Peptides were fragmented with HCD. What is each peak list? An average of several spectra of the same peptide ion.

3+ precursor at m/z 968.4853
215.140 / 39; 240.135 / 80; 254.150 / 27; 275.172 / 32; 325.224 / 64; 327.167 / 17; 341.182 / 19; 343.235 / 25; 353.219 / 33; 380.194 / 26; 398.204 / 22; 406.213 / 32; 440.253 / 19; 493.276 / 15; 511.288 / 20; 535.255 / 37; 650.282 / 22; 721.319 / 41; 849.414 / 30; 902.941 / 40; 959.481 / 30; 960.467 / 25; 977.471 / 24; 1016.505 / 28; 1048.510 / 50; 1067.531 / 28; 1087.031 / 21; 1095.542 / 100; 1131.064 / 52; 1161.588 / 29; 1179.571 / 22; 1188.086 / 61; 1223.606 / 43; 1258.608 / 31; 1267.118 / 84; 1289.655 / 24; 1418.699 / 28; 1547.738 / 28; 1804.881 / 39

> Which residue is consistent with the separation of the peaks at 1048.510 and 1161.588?
The gap equals 113.078 and corresponds to leucine or isoleucine (L/I), which has a residue mass of 113.084.

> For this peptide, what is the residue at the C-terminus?
Lysine, written K.

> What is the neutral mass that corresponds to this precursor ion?
2902.434 Da; that is (m/z − 1.00728) times 3.

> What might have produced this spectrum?
VGTISANAGTNLGSLEEQLAQKADEMGAK (99%)

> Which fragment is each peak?
215.140: int(TI)
240.135: b(3)-H2O
275.172: y(3)
353.219: b(4)-H2O
406.213: y(4)
440.253: b(5)-H2O
511.288: b(6)-H2O
535.255: y(5)
650.282: y(6)
721.319: y(7)
849.414: y(8)
902.941: y(17)²⁺
959.481: y(18)²⁺
977.471: y(9)
1016.505: y(19)²⁺
1048.510: y(10)
1087.031: y(21)-NH3²⁺
1095.542: y(21)²⁺
1131.064: y(22)²⁺
1161.588: y(11)
1179.571: y(23)-NH3²⁺
1188.086: y(23)²⁺
1223.606: y(24)²⁺
1258.608: y(25)-NH3²⁺
1267.118: y(25)²⁺
1289.655: y(12)
1418.699: y(13)
1547.738: y(14)
1804.881: y(17)

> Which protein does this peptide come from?
Multiple stress resistance protein BhsA (bhsA, P0AB40), residues 36 to 64.